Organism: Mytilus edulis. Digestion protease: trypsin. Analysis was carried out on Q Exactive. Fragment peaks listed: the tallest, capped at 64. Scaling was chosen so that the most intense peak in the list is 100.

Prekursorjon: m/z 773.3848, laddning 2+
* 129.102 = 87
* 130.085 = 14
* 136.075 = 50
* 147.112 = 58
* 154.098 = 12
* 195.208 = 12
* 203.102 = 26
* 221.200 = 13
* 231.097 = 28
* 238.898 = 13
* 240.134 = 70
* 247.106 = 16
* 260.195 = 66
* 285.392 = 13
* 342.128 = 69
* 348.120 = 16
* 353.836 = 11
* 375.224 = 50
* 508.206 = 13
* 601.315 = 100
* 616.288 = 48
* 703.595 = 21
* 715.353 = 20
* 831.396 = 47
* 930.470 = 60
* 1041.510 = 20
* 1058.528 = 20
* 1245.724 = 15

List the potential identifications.
TEEKQVTEPEDIK 99%

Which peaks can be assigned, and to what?
129.10 -> y1-H2O | 130.09 -> y1-NH3 | 147.11 -> y1 | 203.10 -> a2 | 231.10 -> b2 | 260.20 -> y2 | 342.13 -> b3-H2O | 375.22 -> y3 | 601.32 -> y5 | 616.29 -> b5 | 715.35 -> b6 | 831.40 -> y7 | 930.47 -> y8 | 1041.51 -> y9-NH3 | 1058.53 -> y9

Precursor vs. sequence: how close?
From the calculated m/z, 773.3858, an error of -1.3 ppm follows.

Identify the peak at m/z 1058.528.
The peak at m/z 1058.528 belongs to y9, i.e. the last 9 residues (QVTEPEDIK), charge 1+.

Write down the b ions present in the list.
b2, b5 and b6.

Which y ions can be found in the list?
y1, y2, y3, y5, y7, y8 and y9.